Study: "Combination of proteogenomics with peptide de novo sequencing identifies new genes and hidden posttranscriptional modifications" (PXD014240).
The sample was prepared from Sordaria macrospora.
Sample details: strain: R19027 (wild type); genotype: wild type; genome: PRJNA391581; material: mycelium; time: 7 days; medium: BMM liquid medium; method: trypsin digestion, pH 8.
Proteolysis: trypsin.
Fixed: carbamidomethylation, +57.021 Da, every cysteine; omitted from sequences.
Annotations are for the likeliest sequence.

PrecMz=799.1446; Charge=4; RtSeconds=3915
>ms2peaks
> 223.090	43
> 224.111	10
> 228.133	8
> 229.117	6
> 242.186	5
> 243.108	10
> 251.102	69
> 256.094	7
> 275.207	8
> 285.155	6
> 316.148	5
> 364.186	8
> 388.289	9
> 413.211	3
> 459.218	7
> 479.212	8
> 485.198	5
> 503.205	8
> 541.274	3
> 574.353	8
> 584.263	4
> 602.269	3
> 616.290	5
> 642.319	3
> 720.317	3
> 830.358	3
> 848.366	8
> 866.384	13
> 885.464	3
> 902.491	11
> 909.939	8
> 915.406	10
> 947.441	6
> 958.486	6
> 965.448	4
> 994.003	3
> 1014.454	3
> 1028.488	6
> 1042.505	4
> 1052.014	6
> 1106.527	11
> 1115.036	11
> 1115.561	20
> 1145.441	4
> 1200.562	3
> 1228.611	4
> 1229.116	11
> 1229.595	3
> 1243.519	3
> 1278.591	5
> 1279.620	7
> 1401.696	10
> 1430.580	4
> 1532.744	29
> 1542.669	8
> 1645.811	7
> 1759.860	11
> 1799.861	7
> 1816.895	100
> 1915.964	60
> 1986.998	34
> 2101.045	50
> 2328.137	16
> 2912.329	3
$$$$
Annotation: 228.133 = int(VQ), 229.117 = int(ID), 242.186 = int(LK), 243.108 = int(QN), 251.102 = b2, 275.207 = y2, 285.155 = int(NAV), 316.148 = int(IDS), 364.186 = b3, 388.289 = y3, 413.211 = int(AVQN), 479.212 = b4, 574.353 = y5, 720.317 = b7-H2O, 848.366 = b9-H2O, 866.384 = b9, 885.464 = y8-NH3, 902.491 = y8, 947.441 = b10-H2O, 958.486 = y18++, 965.448 = b10, 994.003 = y19++, 1042.505 = y20-NH3++, 1052.014 = b21-NH3++, 1106.527 = y21-NH3++, 1115.036 = y21++, 1228.611 = y24++, 1278.591 = b13, 1401.696 = y13, 1532.744 = y14, 1645.811 = y15, 1759.860 = y16, 1799.861 = y17-NH3, 1816.895 = y17, 1915.964 = y18, 1986.998 = y19, 2101.045 = y20, 2328.137 = y22
Best hit: SYIDSATGAVQNAVGNIMGNRGDQAEGELKK
Est. probability: 99%
Mods: none | Elemental formula: C132H217N41O49S | Explained intensity: 75% | Bond coverage: 18 of 30 | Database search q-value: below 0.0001 | Protein's organism: Sordaria macrospora | Stretches of unproven order: S1-Y2, S5-T7, G8-A9, G19-D23, Q24-E26, G27-E28